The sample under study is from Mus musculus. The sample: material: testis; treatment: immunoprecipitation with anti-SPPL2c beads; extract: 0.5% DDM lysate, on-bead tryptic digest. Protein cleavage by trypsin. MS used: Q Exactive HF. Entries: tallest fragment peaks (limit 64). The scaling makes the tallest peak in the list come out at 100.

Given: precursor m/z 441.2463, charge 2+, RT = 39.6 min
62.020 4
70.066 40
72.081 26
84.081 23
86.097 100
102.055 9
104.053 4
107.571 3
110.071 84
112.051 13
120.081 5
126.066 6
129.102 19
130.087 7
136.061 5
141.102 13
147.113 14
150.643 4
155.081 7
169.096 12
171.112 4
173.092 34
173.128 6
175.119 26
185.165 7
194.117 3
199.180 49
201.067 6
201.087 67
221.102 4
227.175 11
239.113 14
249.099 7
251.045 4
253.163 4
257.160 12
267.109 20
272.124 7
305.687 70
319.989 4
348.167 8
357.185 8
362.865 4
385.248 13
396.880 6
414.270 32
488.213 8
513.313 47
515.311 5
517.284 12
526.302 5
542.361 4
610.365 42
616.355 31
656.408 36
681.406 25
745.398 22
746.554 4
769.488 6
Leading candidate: AEAPPLQR, confident, 98%
Mods: none; Matched intensity: 47%; Bond coverage: 4 of 7; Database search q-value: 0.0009; Protein match: Interferon-inducible double-stranded RNA-dependent protein kinase activator A (Prkra, Q9WTX2); Position in protein: 8-15; Species: Mus musculus; Observed mass: 880.478 Da; Order not fixed by the main ion series: A1-E2, P5-Q7
Assignments: y1 (175.119), y4 (513.313), y4^2 (257.160), y5 (610.365), y5^2 (305.687), y6 (681.406), b2 (201.087), b3 (272.124), a2 (173.092), internal AP-CO (141.102), internal AP (169.096), immonium P (70.066), immonium L/I (86.097), immonium E (102.055)
Probably co-isolated: LLNKPGLK, 2+, precursor 441.79. Ions: y1 (147.113), b2 (227.175), y4 (414.270), y5 (542.361), y6 (656.408), y7 (769.488)